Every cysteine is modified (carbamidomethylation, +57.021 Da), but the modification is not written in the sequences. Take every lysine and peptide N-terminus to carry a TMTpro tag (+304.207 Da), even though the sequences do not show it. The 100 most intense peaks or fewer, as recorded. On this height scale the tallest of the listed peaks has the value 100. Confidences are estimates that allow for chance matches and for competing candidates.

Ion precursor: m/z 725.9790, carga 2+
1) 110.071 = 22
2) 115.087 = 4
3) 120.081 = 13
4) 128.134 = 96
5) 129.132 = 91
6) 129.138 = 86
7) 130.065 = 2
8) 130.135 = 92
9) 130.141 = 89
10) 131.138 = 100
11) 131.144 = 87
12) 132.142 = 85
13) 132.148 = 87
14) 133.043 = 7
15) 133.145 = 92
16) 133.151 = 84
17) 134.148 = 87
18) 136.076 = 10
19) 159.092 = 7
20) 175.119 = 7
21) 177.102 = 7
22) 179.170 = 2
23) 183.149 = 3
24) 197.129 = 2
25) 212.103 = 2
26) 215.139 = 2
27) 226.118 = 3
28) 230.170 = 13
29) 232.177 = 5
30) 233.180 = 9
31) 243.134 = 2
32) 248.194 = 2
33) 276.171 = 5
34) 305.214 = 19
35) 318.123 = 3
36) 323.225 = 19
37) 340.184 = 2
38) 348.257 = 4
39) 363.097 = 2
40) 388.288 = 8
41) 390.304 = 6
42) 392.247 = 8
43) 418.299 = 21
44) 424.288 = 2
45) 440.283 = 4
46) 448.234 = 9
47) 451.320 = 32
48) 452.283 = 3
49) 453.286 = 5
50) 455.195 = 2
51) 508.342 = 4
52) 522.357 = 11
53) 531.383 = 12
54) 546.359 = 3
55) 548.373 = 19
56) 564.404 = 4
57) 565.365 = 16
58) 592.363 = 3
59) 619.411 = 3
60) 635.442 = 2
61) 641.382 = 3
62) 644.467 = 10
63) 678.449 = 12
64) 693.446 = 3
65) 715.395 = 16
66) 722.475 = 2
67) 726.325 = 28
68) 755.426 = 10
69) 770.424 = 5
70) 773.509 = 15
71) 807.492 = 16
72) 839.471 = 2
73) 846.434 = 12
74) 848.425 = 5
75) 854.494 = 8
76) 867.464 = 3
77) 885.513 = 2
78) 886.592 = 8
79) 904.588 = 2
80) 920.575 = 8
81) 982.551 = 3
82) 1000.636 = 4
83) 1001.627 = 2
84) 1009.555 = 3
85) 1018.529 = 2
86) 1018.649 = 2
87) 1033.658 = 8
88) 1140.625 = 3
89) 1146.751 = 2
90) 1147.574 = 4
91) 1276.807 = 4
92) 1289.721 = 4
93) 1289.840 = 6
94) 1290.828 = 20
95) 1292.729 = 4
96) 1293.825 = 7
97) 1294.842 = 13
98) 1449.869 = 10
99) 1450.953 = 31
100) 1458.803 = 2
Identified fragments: 131.14 reporter | 128.13 reporter | 130.14 reporter | 133.15 reporter | 129.13 reporter | 130.14 reporter | 132.15 reporter | 131.14 reporter | 134.15 reporter | 129.14 reporter | 132.14 reporter | 133.15 reporter | 451.32 y1+ | 1450.95 precursor+ | 418.30 b1+ | 305.21 whole tag | 807.49 y4+ | 565.37 y2+ | 773.51 b4+ | 678.45 y3+ | 531.38 b2+ | 644.47 b3+ | 886.59 b5+ | 1033.66 y6+ | 920.58 y5+ | 390.30 a1+ | 1000.64 b6+
Proposed peptide: LLLELNK (low); LLLEINK (very low)
Likely interfering peptide: ISSYVQTGISTWPK, 3+, precursor 725.75. Ions: 548.37 y2+ | 592.36 b3+ | 755.43 b4+ | 854.49 b5+ | 982.55 b6+ | 1140.63 b8+

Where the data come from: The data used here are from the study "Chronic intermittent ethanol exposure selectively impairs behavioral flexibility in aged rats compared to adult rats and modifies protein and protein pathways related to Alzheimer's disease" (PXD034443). Sample source (organism): Rattus norvegicus. Recorded for this sample: material: hippocampus; time: aged (70 weeks old at start); tmt mix: ethanol gavage and water gavage rats; fraction: 19. The peptides come from proteins digested with trypsin. Acquisition was done on Q Exactive HF.